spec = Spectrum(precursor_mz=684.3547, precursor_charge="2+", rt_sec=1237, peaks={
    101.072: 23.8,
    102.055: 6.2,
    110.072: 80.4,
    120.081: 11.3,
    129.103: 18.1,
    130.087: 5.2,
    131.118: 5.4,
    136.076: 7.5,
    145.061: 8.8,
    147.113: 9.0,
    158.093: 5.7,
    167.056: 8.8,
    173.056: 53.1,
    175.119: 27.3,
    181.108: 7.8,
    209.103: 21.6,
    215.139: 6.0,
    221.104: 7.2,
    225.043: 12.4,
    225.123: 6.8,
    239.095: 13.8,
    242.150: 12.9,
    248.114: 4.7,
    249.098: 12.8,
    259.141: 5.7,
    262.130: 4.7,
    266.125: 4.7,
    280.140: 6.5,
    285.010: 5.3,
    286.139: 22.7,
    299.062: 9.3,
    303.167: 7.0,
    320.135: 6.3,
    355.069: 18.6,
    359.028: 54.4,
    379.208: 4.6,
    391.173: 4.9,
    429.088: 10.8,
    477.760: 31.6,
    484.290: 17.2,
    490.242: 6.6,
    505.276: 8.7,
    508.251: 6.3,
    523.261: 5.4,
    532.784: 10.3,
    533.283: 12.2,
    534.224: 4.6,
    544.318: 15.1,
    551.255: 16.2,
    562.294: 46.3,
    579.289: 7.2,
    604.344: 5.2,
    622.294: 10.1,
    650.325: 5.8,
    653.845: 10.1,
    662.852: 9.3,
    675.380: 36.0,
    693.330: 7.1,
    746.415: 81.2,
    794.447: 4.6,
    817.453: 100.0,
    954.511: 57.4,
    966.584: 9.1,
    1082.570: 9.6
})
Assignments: 175.12 y1 +R; 505.28 y5; 562.29 y6 +G; 675.38 y7 +L; 746.42 y8 +A; 817.45 y9 +A; 954.51 y10 +H; 477.76 y10²⁺; 1082.57 y11 +Q; 173.06 b1 +[Carbamyl]-E; 286.14 b2 +L; 551.26 b4 +QH; 622.29 b5 +A; 693.33 b6 +A; 158.09 y1-NH3; 259.14 y2-NH3; 532.78 y11-H2O²⁺; 145.06 a1; 523.26 a4; 181.11 internal-HA-CO; 209.10 internal-HA; 242.15 internal-LQ; 266.13 internal-QH; 280.14 internal-HAA; 379.21 internal-LQH; 101.07 immonium Q; 102.06 immonium E; 110.07 immonium H; 533.28 y11-H2O²⁺+i
ID: [Carbamyl]-ELQHAALGGTATR
Assignment confidence: very high, 99%
PTMs: carbamylation on the N-terminus
Formula: C56H94N20O20
Monoisotopic mass: 1366.6953 Da
Error: -0.3 ppm
Organism: Homo sapiens
Residues the ladder does not order: G9-T12

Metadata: Origin (species): Homo sapiens. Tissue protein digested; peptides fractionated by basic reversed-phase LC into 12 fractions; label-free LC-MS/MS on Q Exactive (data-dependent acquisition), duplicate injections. The sample: material: lung tissue; clinical group: lung squamous cell carcinoma tumor; method: label-free LC-MS/MS, Q Exactive, basic reversed-phase fractionation; fraction: bRPLC fraction 08. The digest was prepared with trypsin. Fragmentation = HCD.